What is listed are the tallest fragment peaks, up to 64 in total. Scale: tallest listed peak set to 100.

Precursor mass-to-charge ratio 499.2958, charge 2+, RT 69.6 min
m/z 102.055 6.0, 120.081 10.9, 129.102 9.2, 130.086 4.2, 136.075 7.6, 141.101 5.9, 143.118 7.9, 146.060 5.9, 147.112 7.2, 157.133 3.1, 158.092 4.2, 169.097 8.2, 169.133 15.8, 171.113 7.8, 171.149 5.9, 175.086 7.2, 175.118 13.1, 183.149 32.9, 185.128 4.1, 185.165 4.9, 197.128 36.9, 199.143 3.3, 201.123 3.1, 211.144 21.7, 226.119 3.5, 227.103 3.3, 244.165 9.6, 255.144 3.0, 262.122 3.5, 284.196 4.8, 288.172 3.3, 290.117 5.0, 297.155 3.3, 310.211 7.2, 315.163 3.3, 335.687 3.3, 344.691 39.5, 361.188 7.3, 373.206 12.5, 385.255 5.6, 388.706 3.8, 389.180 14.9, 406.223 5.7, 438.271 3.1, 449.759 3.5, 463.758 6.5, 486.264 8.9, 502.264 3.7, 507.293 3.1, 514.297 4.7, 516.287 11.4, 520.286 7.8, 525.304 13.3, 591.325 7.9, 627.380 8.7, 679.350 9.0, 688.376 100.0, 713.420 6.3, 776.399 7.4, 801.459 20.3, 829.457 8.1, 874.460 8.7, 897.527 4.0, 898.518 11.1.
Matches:
* VPLPATFPR	99%
Mods: none
Elemental formula: C48H76N12O11
Calculated mass: 996.5757 Da
Error: +1.4 ppm
Intensity explained: 55%
Bonds covered: 6 of 8
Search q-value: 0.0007
Protein match: GST N-terminal domain-containing protein (AXG93_154s1230, A0A176VI85)
Location: 438-446
Observed mass: 996.577 Da
Fragment matches: 688.38 [y6]; 344.69 [y6++]; 197.13 [b2]; 183.15 [int. PL-CO]; 211.14 [int. PL]; 801.46 [y7]; 169.13 [a2]; 175.12 [y1]; 898.52 [y8]; 120.08 [imm F]; 169.10 [int. PA]; 591.33 [y5]; 520.29 [y4]; 310.21 [b3]; 141.10 [int. PA-CO]; 158.09 [y1-NH3]; 449.76 [y8++]; 335.69 [y6-H2O++]; 255.14 [y2-NH3]

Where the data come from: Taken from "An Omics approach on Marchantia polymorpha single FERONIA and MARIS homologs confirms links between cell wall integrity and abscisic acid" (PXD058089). This sample is of Marchantia polymorpha origin. Experimental condition: run type: fraction series; material: thallus with rhizoids; pooled conditions: Tak-1, Tak-2, Mpfer-1, Mpmri-1; extract: strong cation exchange fractionation; fraction: SCX fraction 7. Protease used: trypsin. For these measurements the instrument was Q Exactive Plus and fragmentation was done by HCD.